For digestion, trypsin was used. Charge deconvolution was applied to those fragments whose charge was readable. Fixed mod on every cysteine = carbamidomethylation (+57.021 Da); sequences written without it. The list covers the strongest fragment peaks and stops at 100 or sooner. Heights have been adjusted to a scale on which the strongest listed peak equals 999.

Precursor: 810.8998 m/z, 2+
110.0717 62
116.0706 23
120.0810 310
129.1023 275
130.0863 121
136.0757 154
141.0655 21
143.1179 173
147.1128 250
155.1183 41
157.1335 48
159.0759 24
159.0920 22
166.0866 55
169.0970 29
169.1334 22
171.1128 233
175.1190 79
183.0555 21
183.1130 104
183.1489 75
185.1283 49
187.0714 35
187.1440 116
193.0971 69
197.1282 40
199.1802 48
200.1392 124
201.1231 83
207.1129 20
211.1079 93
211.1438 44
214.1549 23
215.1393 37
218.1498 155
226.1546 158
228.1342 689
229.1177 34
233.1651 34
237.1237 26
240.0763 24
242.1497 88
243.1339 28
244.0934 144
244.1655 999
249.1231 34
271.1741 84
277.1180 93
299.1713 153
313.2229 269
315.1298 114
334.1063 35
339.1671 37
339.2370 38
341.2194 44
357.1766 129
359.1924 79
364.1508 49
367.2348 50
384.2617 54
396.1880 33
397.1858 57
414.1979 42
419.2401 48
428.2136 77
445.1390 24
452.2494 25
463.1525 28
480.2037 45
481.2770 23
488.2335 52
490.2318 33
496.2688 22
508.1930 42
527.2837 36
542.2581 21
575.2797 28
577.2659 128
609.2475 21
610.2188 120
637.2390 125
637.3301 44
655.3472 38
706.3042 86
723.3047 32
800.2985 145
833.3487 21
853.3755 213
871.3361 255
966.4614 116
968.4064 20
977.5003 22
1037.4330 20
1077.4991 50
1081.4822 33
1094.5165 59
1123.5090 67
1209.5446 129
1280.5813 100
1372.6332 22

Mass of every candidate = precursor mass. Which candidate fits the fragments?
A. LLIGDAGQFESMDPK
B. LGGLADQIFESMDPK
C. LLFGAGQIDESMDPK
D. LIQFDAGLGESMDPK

B, sequence LGGLADQIFESMDPK.

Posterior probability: 99%
Fragment assignments: y2 244.1655 | b3 228.1342 | immonium F 120.0810 | y1-18 129.1023 | a4 313.2229 | y1 147.1128 | b2 171.1128 | y7 853.3755 | a2 143.1179 | y2-18 226.1546 | internal GGLA 299.1713 | internal DQ 244.0934 | y10 1209.5446 | internal DQI 357.1766 | y5 577.2659 | a3 200.1392 | y1-17 130.0863 | y8 966.4614 | internal ADQ 315.1298 | y11 1280.5813 | internal FE 277.1180 | internal QI 242.1497 | y6 706.3042 | y3 359.1924 | internal LADQ 428.2136 | y9 1094.5165 | y9-17 1077.4991 | internal FES 364.1508 | internal LA 185.1283 | internal LA-28 157.1335 | b4 341.2194 | b7-18 637.3301 | b7 655.3472 | b6 527.2837 | internal AD 187.0714 | internal SMD 334.1063 | internal FE-28 249.1231 | y4 490.2318 | internal ESMD 463.1525 | internal AD-28 159.0759 | internal QI-28 214.1549